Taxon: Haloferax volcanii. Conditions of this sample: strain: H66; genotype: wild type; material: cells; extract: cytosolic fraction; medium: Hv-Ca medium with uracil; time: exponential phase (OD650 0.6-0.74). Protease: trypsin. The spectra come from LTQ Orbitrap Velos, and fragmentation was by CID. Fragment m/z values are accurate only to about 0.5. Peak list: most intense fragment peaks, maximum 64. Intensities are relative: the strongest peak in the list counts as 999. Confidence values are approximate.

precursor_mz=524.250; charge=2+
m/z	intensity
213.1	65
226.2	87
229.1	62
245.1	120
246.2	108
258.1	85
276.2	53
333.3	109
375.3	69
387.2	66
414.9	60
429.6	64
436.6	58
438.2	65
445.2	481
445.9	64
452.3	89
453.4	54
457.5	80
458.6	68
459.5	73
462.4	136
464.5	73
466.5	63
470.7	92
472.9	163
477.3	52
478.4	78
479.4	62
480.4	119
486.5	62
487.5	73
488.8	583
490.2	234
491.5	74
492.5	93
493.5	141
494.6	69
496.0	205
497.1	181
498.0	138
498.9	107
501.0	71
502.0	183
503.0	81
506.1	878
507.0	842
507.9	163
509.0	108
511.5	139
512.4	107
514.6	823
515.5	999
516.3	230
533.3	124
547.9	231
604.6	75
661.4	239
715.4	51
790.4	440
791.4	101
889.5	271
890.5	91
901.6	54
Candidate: SAVEQAEGEK
Estimated confidence: 0.99
Could also be: none
Molecular formula: C42H70N12O19
Calculated mass: 1046.4880 Da
Intensity explained: 29%
Backbone bonds with an ion: 8 of 9
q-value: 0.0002
Measured neutral mass: 1046.485 Da
Residues whose order the peaks leave open: S1-A2
Ions assigned: y2 276.2, y3 333.3, b4 387.2, y8^2+ or y4-17 445.2, y4 462.4, parent-18^2+ 515.5, y5 533.3, y6 661.4, b7 715.4, y7 790.4, y7 13C 791.4, y8 889.5, y8 13C 890.5, b9 901.6